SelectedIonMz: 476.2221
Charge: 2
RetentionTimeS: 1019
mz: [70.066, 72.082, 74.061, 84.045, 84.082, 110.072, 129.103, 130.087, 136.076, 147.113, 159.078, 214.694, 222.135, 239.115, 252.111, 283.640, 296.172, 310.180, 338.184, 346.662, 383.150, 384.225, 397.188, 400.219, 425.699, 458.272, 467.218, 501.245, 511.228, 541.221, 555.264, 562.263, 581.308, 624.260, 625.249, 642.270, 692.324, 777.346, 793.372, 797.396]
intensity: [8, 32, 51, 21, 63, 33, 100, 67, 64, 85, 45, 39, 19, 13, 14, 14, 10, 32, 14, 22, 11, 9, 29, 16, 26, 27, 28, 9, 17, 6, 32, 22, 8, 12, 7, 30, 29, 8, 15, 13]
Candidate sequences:
- TGTHNMYK [0.99]
Modified residues: none
Chemical formula: C40H62N12O13S
Calculated monoisotopic mass: 950.4280 Da
Mass error: +1.7 ppm
Share of listed intensity explained: 75%
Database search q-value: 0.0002
Taxon: Plasmodium falciparum
Observed mass: 950.430 Da
Order not shown by the fragments: none
Fragment assignments:
m/z 74.061: a1+
m/z 84.082: imm. K-NH3
m/z 110.072: imm. H
m/z 129.103: y1-H2O+
m/z 130.087: y1-NH3+
m/z 136.076: imm. Y
m/z 147.113: y1+
m/z 159.078: b2+
m/z 239.115: internal-TH
m/z 252.111: internal-HN
m/z 310.180: y2+
m/z 346.662: y5++
m/z 383.150: internal-HNM
m/z 397.188: b4+
m/z 425.699: y7++
m/z 467.218: parent-H2O++
m/z 511.228: b5+
m/z 555.264: y4+
m/z 624.260: b6-H2O+
m/z 625.249: b6-NH3+
m/z 642.270: b6+
m/z 692.324: y5+
m/z 793.372: y6+

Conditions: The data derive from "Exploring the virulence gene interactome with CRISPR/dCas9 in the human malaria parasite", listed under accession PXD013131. Biological source: Plasmodium falciparum 3D7. Formaldehyde cross-linked ring-stage parasites, nuclear chromatin sonicated, anti-HA immunoprecipitation of dCas9-3HA, on-bead trypsin/LysC digestion, C18 StageTip desalting; nanoLC-MS/MS data-dependent label-free on Q Exactive HF-X. Conditions of this sample: strain: 3D7. Enzymatic digestion was performed using trypsin. Spectra were recorded on Q Exactive HF-X using HCD fragmentation.